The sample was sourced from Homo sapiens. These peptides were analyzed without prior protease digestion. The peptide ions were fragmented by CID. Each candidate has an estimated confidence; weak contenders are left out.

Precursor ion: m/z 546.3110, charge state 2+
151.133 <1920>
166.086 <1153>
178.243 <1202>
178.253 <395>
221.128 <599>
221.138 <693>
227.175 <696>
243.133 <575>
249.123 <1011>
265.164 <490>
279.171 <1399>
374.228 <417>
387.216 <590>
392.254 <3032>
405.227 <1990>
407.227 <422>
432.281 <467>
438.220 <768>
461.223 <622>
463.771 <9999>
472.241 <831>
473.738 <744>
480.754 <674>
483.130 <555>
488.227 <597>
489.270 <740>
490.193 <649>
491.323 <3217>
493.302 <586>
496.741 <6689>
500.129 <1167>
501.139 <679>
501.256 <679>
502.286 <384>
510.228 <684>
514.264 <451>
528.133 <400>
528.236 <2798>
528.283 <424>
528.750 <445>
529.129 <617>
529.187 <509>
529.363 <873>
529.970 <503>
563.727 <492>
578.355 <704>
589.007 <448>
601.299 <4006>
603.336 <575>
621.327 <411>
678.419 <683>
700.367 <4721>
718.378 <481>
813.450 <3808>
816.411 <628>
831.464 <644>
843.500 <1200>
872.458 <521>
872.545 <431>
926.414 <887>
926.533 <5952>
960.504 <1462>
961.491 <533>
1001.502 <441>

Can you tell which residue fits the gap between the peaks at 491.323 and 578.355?
Measured gap 87.032 versus residue mass 87.032: a match to serine (S).

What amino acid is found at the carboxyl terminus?
Residue: phenylalanine (F).

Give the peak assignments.
y1+ (166.086), a2+ (221.128), b2+ (249.123), y2+ (279.171), y3+ (392.254), y4+ (491.323), b5+ (514.264), y5+ (578.355), b6+ (601.299), b7+ (700.367), b8+ (813.450), y8+ (843.500), b9+ (926.533)

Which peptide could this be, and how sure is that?
TFPPASVLLF (firm)

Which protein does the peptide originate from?
Pre-rRNA-processing protein TSR1 homolog (TSR1, Q2NL82), residues 659 to 668.

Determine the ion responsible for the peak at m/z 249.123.
The peak at m/z 249.123 is b2+: the first 2 residues (TF), charge 1+.

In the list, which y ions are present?
y1, y2, y3, y4, y5 and y8.